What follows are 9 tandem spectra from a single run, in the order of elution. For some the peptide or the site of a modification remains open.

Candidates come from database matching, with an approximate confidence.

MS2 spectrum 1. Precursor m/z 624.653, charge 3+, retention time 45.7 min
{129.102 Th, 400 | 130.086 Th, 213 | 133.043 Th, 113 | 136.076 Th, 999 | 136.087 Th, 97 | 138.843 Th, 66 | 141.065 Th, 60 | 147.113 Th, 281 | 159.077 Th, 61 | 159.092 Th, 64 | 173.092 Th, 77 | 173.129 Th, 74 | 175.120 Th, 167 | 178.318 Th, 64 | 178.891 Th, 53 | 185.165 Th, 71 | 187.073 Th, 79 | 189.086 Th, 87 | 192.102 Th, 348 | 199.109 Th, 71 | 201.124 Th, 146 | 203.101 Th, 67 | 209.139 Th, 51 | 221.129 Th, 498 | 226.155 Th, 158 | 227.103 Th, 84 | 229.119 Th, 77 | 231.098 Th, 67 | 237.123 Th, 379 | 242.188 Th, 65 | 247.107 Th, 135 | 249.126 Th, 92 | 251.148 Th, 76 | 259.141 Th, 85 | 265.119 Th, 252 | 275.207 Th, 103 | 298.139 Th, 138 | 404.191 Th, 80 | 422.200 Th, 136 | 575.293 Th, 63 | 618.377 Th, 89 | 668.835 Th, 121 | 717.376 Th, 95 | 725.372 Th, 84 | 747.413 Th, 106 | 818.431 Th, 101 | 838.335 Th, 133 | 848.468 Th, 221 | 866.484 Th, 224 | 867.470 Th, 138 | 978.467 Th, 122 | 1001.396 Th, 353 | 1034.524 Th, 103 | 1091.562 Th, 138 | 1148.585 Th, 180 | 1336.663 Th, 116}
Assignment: YTRISTGGGETEETLKK selected as M+2 - probable
Assigned peaks:
immonium Y	136.08
y1-H2O+	129.10
a2+	237.12
y1+	147.11
b2+	265.12
y7+	848.47
y1-NH3+	130.09
y11+	1148.59
internal IS	201.12
y10+	1091.56
b2-H2O+	247.11
y13++	668.84
y13+	1336.66
y6+	747.41
y9+	1034.52
y2+	275.21
b8-H2O+	818.43
y5+	618.38
internal ST	189.09
b4-NH3++	259.14
y14++	725.37
b3-NH3+	404.19
internal GE	187.07
internal IS-CO	173.13
internal ET-CO	203.10
internal ET	231.10
internal LK	242.19
internal TG	159.08
internal TG-H2O	141.07

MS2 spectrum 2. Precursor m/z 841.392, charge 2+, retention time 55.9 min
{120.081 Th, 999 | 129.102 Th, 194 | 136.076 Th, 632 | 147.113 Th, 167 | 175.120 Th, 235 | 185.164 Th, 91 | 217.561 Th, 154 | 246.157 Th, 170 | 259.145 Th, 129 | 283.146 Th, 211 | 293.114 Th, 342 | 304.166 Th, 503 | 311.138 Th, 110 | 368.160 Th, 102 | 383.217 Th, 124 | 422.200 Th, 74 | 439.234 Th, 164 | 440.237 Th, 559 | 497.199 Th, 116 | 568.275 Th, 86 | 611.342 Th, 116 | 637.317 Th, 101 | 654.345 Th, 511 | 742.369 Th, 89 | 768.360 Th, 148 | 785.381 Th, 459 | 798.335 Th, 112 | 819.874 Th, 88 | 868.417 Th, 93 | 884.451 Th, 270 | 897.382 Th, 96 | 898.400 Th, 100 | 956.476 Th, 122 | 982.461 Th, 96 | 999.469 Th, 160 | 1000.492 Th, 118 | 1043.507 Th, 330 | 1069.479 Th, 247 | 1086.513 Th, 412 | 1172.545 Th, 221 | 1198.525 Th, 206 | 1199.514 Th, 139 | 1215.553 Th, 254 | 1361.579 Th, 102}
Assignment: VGFYESDVMGR(cit)GHAR - probable
Assigned peaks:
immonium F	120.08
immonium Y	136.08
y4+	440.24
y6+	654.35
b3+	304.17
y7+	785.38
y10+	1086.51
internal YE	293.11
y8+	884.45
y11+	1215.55
y10-NH3+	1069.48
y1+	175.12
internal FY-CO	283.15
y11-NH3+	1198.53
a2+	129.10
y2+	246.16
y9+	999.47
y7-NH3+	768.36
y3+	383.22
b7+	798.34
internal FY	311.14
internal GFY	368.16
y12-NH3+	1361.58
y6-NH3+	637.32
y9-NH3+	982.46

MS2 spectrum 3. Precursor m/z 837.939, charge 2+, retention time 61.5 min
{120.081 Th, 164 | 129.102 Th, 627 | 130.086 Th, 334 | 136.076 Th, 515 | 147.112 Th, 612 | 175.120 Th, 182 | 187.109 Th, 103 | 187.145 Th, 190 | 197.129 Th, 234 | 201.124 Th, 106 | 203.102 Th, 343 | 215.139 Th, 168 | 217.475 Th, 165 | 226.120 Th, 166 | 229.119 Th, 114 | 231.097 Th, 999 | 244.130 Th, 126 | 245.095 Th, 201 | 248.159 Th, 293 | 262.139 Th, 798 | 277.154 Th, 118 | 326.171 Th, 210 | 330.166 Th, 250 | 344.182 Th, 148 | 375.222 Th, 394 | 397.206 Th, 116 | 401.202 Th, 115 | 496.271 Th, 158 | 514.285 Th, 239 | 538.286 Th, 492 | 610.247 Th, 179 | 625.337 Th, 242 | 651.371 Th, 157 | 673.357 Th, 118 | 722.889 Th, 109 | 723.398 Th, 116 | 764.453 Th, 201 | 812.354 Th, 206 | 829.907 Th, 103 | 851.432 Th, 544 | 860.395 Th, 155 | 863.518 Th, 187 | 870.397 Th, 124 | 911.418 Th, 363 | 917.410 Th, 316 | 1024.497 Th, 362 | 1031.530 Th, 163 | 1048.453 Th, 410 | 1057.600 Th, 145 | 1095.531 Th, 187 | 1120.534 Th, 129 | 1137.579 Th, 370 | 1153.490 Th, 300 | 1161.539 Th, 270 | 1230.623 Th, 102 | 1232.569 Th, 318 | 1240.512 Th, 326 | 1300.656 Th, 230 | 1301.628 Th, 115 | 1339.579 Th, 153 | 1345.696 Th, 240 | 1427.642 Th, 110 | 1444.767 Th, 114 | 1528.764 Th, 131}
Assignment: TEVSSNH(cam)VLIYLDK - probable
Assigned peaks:
b2+	231.10
y2+	262.14
y1-H2O+	129.10
y1+	147.11
immonium Y	136.08
y4+	538.29
y3+	375.22
b10+	1137.58
b8+	911.42
b9+	1024.50
a2+	203.10
y1-NH3+	130.09
b3+	330.17
y11+	1345.70
b11+	1300.66
b7+	812.35
y6+	764.45
y7+	863.52
y5+	651.37
y8+	1057.60
b13+	1528.76
y2-H2O+	244.13
internal IY	277.15
y11++	673.36
y12+	1444.77
internal EV	229.12
y12++	722.89
internal EV-CO	201.12
internal VS	187.11

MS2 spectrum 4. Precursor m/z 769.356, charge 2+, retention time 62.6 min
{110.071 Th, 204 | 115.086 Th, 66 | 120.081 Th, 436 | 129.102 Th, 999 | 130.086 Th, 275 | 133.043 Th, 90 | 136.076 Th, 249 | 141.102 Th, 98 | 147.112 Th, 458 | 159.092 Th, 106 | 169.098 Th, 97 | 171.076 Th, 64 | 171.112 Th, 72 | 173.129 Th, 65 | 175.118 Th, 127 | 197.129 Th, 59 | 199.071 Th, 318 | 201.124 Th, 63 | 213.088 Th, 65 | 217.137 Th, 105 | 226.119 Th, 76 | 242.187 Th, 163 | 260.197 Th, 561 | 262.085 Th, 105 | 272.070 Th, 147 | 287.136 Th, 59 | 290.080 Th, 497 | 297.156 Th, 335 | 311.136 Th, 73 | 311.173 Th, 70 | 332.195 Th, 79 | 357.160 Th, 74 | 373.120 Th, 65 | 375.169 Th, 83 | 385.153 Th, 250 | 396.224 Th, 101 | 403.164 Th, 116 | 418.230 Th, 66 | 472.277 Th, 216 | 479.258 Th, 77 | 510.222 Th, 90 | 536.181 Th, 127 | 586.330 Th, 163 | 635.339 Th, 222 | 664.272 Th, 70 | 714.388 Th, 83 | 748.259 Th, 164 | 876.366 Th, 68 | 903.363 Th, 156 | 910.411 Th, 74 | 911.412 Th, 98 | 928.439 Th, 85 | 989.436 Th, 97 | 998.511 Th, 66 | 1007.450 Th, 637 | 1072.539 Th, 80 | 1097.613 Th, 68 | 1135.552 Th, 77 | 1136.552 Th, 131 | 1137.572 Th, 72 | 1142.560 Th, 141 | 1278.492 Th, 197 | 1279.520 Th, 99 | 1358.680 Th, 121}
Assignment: (fo)-C(cam)TLKPC(cam)DYPDIK - likely; C(cam)T(fo)LKPC(cam)DYPDIK - unlikely
Same sequence; the site is what is uncertain.
Assigned peaks (top candidate):
y1-H2O+	129.10
y8+	1007.45
y2+	260.20
b2+	290.08
y1+	147.11
y1-NH3+	130.09
b3-H2O+	385.15
immonium Y	136.08
y5+	635.34
y4+	472.28
internal PC(cam)DYPD	748.26
y2-H2O+	242.19
b7+	903.36
b2-H2O+	272.07
internal PC(cam)DY	536.18
b3+	403.16
a2+	262.09
y8-H2O+	989.44
immonium C(cam)	133.04
a3+	375.17
y9+	1135.55
internal PC(cam)D	373.12
internal PD	213.09

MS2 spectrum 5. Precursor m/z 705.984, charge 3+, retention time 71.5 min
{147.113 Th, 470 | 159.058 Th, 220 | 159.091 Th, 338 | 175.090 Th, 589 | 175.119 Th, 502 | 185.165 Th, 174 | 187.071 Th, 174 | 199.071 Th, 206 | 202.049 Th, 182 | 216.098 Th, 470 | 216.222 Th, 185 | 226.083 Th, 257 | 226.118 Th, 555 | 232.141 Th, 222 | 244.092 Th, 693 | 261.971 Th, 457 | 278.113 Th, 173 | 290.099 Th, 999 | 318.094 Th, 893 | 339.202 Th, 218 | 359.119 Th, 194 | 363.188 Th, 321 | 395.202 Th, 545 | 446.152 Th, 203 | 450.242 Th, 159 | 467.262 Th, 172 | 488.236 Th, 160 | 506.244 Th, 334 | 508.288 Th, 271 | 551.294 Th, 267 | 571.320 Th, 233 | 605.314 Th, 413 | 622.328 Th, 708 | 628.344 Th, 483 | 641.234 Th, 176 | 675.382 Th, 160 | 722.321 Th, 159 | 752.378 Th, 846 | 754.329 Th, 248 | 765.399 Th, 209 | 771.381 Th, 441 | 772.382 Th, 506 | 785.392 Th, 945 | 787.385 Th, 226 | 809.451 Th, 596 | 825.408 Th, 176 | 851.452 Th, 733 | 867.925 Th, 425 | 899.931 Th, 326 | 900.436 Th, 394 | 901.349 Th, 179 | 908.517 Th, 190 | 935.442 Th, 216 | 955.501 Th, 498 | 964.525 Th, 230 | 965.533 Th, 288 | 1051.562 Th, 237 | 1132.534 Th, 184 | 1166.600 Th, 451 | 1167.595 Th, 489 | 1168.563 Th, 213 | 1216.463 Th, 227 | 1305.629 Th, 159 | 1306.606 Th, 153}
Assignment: (+26)-MC(cam)PQLQQYEM(ox)HGPEGLR - possible
Assigned peaks:
a2+	290.10
b2+	318.09
y1+	175.12
y6+	628.34
y15++ 13C	900.44
y15++	899.93
y5+	571.32
y13++	787.39
y7+	765.40
y12-NH3++	722.32

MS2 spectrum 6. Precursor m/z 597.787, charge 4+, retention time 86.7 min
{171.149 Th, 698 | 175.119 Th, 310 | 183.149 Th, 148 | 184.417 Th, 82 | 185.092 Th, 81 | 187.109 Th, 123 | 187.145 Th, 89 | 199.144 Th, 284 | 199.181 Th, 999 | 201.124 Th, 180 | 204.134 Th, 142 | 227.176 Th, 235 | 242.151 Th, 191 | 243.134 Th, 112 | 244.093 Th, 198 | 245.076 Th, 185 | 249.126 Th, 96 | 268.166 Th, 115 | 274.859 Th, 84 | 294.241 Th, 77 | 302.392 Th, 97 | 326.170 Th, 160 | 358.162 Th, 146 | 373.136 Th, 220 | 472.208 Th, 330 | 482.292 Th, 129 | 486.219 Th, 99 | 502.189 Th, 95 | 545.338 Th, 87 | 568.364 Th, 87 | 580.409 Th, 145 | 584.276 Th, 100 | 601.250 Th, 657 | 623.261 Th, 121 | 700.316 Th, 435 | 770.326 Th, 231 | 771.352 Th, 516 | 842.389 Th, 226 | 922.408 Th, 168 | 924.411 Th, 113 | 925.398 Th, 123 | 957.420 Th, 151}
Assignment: LLQDEFPGIPSPLDAAVEC(cam)HR plus an aluminium ion in place of three protons (+23.958 Da), site not determined - probable
Assigned peaks:
a2+	199.18
y4+	601.25
y6+	771.35
y5+	700.32
y3+	472.21
y1+	175.12
b2+	227.18
b6+	770.33
y7+	842.39
internal LQ	242.15
internal PLD	326.17
y8+	957.42
b5+	623.26
internal PGI	268.17
b8+	924.41
y10++	584.28
internal PS	185.09

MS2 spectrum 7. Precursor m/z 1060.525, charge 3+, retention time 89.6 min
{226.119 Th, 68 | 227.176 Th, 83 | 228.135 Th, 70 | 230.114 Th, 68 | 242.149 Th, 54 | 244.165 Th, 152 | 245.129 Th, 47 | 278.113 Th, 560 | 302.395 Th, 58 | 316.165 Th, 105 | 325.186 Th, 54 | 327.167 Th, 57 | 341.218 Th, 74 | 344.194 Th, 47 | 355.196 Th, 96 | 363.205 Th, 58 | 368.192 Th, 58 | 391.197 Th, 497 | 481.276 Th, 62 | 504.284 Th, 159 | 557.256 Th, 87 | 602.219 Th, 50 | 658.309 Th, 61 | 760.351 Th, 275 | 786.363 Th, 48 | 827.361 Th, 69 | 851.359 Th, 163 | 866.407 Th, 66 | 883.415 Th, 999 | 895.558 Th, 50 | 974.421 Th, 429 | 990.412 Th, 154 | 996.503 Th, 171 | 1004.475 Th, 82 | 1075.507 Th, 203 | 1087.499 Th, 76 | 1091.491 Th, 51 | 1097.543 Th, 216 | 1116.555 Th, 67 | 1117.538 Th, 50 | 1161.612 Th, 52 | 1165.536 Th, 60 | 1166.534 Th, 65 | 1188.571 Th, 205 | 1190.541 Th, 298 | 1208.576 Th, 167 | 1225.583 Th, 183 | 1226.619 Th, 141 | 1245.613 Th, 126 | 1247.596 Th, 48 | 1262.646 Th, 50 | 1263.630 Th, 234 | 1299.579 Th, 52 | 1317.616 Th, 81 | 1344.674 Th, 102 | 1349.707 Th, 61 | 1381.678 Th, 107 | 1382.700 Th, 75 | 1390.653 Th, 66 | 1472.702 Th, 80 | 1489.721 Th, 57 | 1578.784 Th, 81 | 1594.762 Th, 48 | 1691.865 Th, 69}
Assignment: YNILPEKEEFP(ox)FALGVQTLPQTC(cam)DEPK - unlikely
Assigned peaks:
b2+	278.11
b3+	391.20
y8+	974.42
internal PEKEEF	760.35
b10+	1263.63
y10+	1188.57
y21++	1225.58
b17++	996.50
b4+	504.28
y2+	244.17
b10-H2O+	1245.61
y3-H2O+	355.20
y13+	1472.70
y9+	1087.50
internal NIL	341.22
b9+	1116.56
a3+	363.21
internal PQT	327.17
internal ALG	242.15
y11-NH3+	1299.58
internal PQTC(cam)D	602.22
b13+	1594.76

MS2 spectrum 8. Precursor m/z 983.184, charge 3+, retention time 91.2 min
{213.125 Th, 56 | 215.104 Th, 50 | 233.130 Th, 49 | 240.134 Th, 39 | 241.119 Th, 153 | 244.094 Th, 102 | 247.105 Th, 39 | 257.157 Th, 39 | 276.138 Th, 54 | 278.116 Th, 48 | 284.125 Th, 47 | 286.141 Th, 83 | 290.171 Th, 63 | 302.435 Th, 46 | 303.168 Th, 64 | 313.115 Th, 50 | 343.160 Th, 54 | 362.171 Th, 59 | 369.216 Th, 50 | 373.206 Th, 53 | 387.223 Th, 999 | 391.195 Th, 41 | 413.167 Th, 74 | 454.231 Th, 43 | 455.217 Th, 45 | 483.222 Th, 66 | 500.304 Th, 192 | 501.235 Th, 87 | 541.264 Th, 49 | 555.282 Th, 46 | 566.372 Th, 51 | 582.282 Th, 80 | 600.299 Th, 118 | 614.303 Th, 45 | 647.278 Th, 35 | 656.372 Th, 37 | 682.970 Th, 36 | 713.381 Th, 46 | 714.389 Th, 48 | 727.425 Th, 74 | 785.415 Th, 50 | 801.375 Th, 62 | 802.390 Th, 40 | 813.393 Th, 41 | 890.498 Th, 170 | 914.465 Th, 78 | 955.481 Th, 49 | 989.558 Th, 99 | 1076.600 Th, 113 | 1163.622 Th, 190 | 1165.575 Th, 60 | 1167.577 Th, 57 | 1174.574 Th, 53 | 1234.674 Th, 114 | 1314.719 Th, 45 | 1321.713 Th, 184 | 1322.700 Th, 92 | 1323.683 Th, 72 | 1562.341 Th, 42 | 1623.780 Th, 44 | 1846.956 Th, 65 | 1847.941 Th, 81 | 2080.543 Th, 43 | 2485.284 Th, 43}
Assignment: AVDQSVLLM(ox)KPDAELSASSVYNLLPE(me)K - probable
Assigned peaks:
y3+	387.22
y4+	500.30
y10+	1163.62
y12+	1321.71
y7+	890.50
internal PE(me)	241.12
b6+	600.30
y11+	1234.67
y9+	1076.60
internal DQ	244.09
y8+	989.56
y24-H2O++	1322.70
b5+	501.24
b3+	286.14
b6-H2O+	582.28
internal PDAE	413.17
y6+	727.43
b5-H2O+	483.22
y17+	1846.96
y2+	290.17
internal PE(me)-CO	213.13
internal VDQ	343.16
internal M(ox)K	276.14
internal VD	215.10
y3-H2O+	369.22
b9-H2O+	955.48
internal PDA	284.13
b7+	713.38
internal YNL	391.20

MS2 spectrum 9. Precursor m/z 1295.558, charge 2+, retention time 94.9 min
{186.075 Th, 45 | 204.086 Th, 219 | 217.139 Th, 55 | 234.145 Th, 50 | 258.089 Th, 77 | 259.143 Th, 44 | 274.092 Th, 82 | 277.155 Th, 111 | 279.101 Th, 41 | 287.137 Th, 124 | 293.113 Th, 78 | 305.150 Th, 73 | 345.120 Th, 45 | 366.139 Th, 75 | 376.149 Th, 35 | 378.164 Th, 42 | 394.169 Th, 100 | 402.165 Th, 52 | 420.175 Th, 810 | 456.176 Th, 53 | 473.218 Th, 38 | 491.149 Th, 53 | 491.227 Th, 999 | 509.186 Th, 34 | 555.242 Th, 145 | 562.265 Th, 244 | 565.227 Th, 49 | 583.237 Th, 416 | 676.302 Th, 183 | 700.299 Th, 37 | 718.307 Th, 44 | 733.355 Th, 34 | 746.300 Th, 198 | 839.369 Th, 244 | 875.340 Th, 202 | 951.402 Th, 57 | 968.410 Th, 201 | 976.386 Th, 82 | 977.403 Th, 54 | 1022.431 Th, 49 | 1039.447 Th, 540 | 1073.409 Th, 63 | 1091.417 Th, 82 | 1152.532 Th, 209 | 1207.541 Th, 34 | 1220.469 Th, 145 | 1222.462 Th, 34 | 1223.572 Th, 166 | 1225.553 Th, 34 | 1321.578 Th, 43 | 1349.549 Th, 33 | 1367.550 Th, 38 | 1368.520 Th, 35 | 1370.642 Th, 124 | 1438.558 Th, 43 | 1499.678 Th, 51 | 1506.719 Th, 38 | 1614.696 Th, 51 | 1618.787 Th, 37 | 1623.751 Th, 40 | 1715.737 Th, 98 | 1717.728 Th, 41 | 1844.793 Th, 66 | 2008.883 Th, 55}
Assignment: (ac)-VYDYYETDEFAIAEYNAPC(cam)SK - probable
Assigned peaks:
y4+	491.23
b3+	420.18
y9+	1039.45
b4+	583.24
y5+	562.27
y7+	839.37
y10+	1152.53
b6+	875.34
y8+	968.41
b5+	746.30
y6+	676.30
y11+	1223.57
b9+	1220.47
a4+	555.24
b2-H2O+	287.14
y12+	1370.64
a2+	277.16
y3+	394.17
y15+	1715.74
b8+	1091.42
b7+	976.39
internal YE	293.11
internal PC(cam)	258.09
b2+	305.15
y16+	1844.79
b8-H2O+	1073.41
internal YYE	456.18
b3-H2O+	402.17
y14+	1614.70
y13+	1499.68
y2+	234.15
b4-H2O+	565.23
y9-NH3+	1022.43
internal PC(cam)S	345.12
a5+	718.31
b11+	1438.56
y4-H2O+	473.22
internal YETD	509.19

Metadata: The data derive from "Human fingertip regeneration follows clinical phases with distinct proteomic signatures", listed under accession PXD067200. Origin (species): Homo sapiens. Human fingertip amputations were treated with a silicone finger cap with a reservoir from which wound fluid was collected at regular intervals during regeneration. Wound fluid proteomes were profiled by gel-based LC-MS/MS to characterize four clinically defined regeneration phases (coagulation, hypergranulation, proliferation, epithelialization). Each wound fluid sample was separated on a gel and cut into several regions that were measured separately. The proteins underwent trypsin digestion. The data come from Q Exactive HF.